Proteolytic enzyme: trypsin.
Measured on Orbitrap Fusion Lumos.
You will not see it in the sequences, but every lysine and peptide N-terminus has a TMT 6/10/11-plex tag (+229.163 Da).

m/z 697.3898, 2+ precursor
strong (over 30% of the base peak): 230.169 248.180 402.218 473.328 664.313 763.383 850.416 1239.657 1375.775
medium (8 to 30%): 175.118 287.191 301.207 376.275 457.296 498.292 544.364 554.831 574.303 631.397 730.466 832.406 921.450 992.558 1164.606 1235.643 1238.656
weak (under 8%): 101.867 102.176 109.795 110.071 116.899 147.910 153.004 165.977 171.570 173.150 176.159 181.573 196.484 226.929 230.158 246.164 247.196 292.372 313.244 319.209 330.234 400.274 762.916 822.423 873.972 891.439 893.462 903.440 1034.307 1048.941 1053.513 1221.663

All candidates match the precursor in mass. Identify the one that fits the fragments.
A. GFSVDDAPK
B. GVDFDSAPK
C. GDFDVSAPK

C fits best.

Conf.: 99%
Explained peaks: intact tag at 230.17 | b1 at 287.19 | y1 at 376.28 | b2 at 402.22 | y2 at 473.33 | y3 at 544.36 | y4 at 631.40 | b4 at 664.31 | y5 at 730.47 | b5 at 763.38 | a6 at 822.42 | b6-H2O at 832.41 | b6 at 850.42 | b7-H2O at 903.44 | b7 at 921.45 | y7 at 992.56